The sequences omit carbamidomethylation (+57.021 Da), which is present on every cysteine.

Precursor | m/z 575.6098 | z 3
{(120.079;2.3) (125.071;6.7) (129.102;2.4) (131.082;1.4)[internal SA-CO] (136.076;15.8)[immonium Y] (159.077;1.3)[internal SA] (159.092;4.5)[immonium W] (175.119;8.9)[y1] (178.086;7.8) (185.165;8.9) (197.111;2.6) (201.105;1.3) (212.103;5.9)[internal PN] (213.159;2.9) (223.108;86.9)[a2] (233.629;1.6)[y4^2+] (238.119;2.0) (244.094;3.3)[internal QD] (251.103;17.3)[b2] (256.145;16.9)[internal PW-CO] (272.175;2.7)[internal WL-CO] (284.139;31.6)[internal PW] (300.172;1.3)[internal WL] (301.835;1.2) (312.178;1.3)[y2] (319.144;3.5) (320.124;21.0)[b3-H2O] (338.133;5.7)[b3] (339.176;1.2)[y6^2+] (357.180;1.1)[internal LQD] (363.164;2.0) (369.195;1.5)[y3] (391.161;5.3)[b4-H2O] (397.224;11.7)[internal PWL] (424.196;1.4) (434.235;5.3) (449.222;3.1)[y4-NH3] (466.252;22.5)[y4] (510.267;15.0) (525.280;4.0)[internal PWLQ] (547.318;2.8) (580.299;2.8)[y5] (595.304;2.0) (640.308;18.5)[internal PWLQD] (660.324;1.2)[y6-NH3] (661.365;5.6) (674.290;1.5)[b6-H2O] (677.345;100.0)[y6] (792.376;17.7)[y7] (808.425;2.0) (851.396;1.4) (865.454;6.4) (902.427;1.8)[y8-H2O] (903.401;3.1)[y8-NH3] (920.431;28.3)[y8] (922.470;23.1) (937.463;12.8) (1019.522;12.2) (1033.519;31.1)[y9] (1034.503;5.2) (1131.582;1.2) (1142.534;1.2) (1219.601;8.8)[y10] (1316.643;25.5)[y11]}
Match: SYSAPWLQDPNPGHR (prob. 0.99)
Chemical formula: C77H109N23O23
Explained intensity: 79%
Backbone bonds with an ion: 13 of 14
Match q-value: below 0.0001
Protein: Nucleoporin NUP82 (SMACR_05282, A0A8S8ZLS3)
Taxon: Sordaria macrospora
Observed mass: 1723.808 Da

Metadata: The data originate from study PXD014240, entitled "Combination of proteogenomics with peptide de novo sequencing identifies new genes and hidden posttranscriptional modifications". The origin of the sample is Sordaria macrospora. Recorded for this sample: strain: R19027 (wild type); genotype: wild type; genome: PRJNA391581; material: mycelium; time: 7 days; medium: BMM liquid medium; method: trypsin digestion, pH 8. Proteins were subjected to digestion with trypsin.